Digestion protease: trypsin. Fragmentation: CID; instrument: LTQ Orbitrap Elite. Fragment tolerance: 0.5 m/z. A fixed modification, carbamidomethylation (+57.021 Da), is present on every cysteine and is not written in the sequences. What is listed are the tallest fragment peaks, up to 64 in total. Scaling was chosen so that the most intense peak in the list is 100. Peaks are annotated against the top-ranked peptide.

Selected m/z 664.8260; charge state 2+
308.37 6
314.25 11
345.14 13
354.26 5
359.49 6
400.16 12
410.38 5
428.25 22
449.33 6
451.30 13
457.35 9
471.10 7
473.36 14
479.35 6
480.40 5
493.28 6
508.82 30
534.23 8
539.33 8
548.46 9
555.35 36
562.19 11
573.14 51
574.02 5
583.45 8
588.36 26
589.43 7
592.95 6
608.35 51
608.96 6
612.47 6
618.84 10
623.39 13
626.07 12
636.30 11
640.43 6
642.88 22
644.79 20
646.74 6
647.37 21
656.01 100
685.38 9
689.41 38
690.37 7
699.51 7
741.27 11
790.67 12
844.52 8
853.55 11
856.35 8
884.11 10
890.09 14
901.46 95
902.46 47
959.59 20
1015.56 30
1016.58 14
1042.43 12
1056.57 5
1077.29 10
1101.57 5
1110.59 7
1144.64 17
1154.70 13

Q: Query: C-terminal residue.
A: Arginine [R].

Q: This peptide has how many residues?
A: The peptide is 13 residues long.

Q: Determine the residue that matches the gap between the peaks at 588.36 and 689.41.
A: Gap of 101.05 observed, consistent with residue mass 101.05 for threonine (T).

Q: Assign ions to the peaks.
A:
473.36: y4
588.36: y5
689.41: y6
901.46: y8
451.30: y8++
1015.56: y10
1144.64: y11
573.14: y11++
608.35: y12++
314.25: b3
428.25: b5
640.43: b7
741.27: b8
856.35: b9
1154.70: b12
354.26: b4-NH3
410.38: b5-H2O
345.14: y3 or y6++
656.01: precursor-H2O++
589.43: y5 isotope
690.37: y6 isotope
902.46: y8 isotope
1016.58: y10 isotope

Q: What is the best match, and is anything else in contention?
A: {"LAEGGPDTDQAVR": "high"}

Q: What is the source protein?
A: Protein FAM234A (FAM234A, A0A8I3RR37), residues 654 to 666.

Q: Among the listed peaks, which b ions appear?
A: b3, b5, b7, b8, b9 and b12.